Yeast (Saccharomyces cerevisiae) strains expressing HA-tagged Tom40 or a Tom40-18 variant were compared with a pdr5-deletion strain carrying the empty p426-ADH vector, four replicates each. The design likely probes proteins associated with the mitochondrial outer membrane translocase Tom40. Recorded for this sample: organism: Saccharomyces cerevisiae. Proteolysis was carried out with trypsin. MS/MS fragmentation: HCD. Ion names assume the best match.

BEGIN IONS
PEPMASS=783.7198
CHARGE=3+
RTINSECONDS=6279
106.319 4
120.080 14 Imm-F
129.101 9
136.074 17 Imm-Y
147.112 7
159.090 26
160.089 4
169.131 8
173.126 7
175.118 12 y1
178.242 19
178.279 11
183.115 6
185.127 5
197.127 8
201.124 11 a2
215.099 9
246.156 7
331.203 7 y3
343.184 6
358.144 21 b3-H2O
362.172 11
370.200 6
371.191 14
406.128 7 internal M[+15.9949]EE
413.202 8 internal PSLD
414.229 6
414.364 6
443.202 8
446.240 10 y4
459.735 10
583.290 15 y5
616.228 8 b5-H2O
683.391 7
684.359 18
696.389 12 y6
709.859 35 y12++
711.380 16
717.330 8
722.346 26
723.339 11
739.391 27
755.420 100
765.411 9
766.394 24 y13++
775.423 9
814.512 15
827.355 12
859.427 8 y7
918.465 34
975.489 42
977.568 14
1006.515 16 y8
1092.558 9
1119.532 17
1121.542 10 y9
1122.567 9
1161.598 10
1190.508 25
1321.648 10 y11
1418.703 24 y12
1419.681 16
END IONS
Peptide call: EVM[+15.9949]EEIALPSLDFYLHDGVR
Reliability: 0.99
Molecular formula: C105H161N25O34S
Theoretical neutral mass: 2348.1358 Da
Mass error: +0.7 ppm
Intensity explained: 30%
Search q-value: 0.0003
Measured neutral mass: 2348.138 Da